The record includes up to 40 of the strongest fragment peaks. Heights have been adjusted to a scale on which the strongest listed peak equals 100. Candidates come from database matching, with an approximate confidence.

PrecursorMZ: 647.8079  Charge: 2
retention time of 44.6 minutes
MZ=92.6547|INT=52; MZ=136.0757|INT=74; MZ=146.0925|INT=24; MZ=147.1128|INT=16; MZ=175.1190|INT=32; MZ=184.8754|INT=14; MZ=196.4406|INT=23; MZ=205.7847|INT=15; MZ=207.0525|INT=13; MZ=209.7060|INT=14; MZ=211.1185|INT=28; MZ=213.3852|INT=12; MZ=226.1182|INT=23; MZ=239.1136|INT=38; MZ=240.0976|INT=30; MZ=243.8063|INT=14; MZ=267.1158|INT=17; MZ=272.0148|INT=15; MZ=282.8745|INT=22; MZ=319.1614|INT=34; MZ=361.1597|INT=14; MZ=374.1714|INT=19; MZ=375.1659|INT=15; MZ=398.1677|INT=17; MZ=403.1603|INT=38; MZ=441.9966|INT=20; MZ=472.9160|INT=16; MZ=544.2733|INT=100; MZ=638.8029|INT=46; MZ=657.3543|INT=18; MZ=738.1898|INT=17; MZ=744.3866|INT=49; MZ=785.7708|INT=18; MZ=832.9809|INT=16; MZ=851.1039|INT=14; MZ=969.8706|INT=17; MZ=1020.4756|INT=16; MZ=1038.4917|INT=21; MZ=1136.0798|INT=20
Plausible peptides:
- QQYMSLPQGDK [very high]
Formula: C55H87N15O19S
Monoisotopic mass: 1293.6023 Da
Intensity explained: 52%
Backbone bonds with an ion: 6 of 10
Protein match: Glutamine synthetase (GLUL, A0A671V013)
Organism: Sparus aurata
Measured neutral mass: 1293.601 Da
Order not fixed by the main ion series: Y3-M4, P7-Q8, G9-D10
Ion assignments: imm Y = 136.0757 | y1 = 147.1128 | internal-PQ = 226.1182 | b2-H2O = 239.1136 | b2-NH3 = 240.0976 | y3 = 319.1614 | internal-PQGD = 398.1677 | b3-NH3 = 403.1603 | y5 = 544.2733 | parent-H2O 2+ = 638.8029 | y6 = 657.3543 | y7 = 744.3866 | y9-H2O = 1020.4756 | y9 = 1038.4917

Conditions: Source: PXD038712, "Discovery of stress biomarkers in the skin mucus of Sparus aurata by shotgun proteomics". Sample organism: Sparus aurata. Sample conditions: material: skin mucus; treatment: hypoxia. Enzyme: trypsin. Instrument = Q Exactive.